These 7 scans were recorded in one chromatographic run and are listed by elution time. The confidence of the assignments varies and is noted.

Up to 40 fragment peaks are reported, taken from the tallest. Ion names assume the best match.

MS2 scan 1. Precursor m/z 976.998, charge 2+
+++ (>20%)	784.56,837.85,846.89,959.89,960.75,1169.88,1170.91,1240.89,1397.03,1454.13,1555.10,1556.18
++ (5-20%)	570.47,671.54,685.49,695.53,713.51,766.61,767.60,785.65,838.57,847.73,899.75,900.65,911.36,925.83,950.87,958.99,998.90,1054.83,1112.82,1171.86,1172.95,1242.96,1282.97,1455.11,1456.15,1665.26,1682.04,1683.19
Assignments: 570.47 y5, 671.54 y6, 899.75 y8, 998.90 y9, 1112.82 y10, 1169.88 y11, 1240.89 y12, 1397.03 y14, 1454.13 y15, 1555.10 y16, 846.89 y17++, 713.51 b7, 1054.83 b11, 1282.97 b13, 1682.04 b17, 837.85 y17-H2O++, 911.36 y18-H2O++, 695.53 b7-H2O, 1665.26 b17-NH3, 685.49 a7, 784.56 b8 or y7, 1170.91 y11 isotope, 1455.11 y15 isotope, 1556.18 y16 isotope
Top hit: NFHTGGVAGNVDITQGLPR, 0.99

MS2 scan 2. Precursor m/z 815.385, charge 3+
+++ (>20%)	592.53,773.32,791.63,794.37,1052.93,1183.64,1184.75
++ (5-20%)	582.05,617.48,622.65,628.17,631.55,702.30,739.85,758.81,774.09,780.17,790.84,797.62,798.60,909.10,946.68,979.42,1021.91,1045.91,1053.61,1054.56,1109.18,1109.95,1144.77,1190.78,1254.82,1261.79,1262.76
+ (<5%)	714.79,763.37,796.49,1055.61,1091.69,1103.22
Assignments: 1183.64 y9, 592.53 y9++, 1254.82 y10, 628.17 y10++, 758.81 y13++, 909.10 y16++, 1190.78 b12, 1261.79 b13, 631.55 b13++, 1184.75 y9 isotope, 1262.76 b13 isotope
Top hit: KDITAVGDEGGFAPNFEWAYEK, 0.60

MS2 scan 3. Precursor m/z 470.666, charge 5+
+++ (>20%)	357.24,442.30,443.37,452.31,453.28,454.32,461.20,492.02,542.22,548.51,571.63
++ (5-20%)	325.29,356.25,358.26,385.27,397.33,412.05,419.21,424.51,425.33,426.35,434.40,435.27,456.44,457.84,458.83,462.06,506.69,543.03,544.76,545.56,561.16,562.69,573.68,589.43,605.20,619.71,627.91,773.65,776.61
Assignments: 397.33 y3, 548.51 y9++, 571.63 b10++, 627.91 b11++, 442.30 b4-H2O
Top hit: MITNETKPILLIDGYHLLHK, 0.90

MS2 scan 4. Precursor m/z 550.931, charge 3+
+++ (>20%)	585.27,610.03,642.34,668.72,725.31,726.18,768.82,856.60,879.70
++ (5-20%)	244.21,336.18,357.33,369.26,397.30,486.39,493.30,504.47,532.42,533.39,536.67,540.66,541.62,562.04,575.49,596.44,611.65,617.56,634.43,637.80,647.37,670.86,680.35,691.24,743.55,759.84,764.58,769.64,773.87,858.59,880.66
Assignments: 533.39 y4, 680.35 y5, 397.30 y6++, 575.49 y10++, 858.59 b8, 486.39 b9++, 617.56 b11++
Top hit: MLQEAVDALFDNER, 0.90

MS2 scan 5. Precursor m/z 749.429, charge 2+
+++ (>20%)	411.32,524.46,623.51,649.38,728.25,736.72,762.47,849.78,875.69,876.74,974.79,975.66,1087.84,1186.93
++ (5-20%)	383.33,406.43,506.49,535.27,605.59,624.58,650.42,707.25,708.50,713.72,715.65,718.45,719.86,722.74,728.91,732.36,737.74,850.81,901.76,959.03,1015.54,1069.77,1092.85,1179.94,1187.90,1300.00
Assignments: 406.43 y4, 535.27 y5, 649.38 y6, 762.47 y7, 875.69 y8, 974.79 y9, 1087.84 y10, 1186.93 y11, 1300.00 y12, 411.32 b4, 524.46 b5, 623.51 b6, 736.72 b7, 849.78 b8, 1092.85 b10, 1179.94 b11, 1069.77 y10-H2O, 506.49 b5-H2O, 605.59 b6-H2O, 383.33 a4, 624.58 b6 isotope, 650.42 y6 isotope, 737.74 b7 isotope, 850.81 b8 isotope, 876.74 y8 isotope, 975.66 y9 isotope, 1187.90 y11 isotope
Top hit: TPIVLVIINESDGK, 0.99

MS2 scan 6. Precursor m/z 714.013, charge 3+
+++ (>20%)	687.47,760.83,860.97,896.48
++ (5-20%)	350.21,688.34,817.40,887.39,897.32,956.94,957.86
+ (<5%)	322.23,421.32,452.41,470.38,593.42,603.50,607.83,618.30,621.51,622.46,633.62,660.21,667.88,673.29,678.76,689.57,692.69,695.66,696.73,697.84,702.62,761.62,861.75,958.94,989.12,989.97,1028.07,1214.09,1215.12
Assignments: 760.83 y14++, 989.12 y18++, 350.21 b2, 421.32 b3, 621.51 b5, 322.23 a2, 887.39 y17-H2O++ or y17-NH3++, 622.46 b5 isotope
Top hit: YWASLGEVFVNDAFGTAHR, 0.90

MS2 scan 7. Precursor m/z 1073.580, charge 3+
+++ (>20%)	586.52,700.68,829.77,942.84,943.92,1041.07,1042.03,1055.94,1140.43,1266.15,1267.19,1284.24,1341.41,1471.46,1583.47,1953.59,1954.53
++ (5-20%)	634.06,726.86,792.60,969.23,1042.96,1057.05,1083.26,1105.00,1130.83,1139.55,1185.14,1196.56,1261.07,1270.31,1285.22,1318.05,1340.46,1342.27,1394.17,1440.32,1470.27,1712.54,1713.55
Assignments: 586.52 y5, 700.68 y6, 829.77 y7, 942.84 y8, 1055.94 y9, 1266.15 y11, 1394.17 y12, 1185.14 b12, 1470.27 b15, 1139.55 b23++, 943.92 y8 isotope, 1057.05 y9 isotope, 1267.19 y11 isotope
Top hit: IIGIDLGTTNSVVSVIEGGQPIILENPEGQR, 0.90

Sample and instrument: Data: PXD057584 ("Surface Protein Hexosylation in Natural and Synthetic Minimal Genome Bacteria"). The study covers Mycoplasmoides genitalium G37 and Mycoplasma mycoides subsp. capri str. GM12. The study tests whether the surface protein hexosylation system, which uses hexoses cleaved from exogenous oligosaccharides, is conserved in minimal-genome mycoplasmas, including the synthetic minimal bacterium JCVI-Syn3A. Membrane-enriched proteins were digested and analysed by LC-MS/MS to find hexosylated peptides and sites. Stationary-phase cells grown in SP4 with maltose, PBS-washed, osmotically lysed, membranes pelleted at 36,000 x g; Rapigest, reduction/alkylation, trypsin/Lys-C digest, C18 cleanup; nanoLC C18 on Orbitrap Velos Pro, top-18 CID DDA. Recorded for this sample: strain: JCVI-Syn3A; material: membrane-enriched cell fraction; genotype: synthetic minimal genome; medium: SP4 medium with 3 mg/mL maltose; time: stationary phase; extract: trypsin/Lys-C digest, C18 cleanup. Peptides were produced with trypsin as the protease. Recorded on LTQ Orbitrap Velos Pro. Fragment tolerance: 0.5 m/z.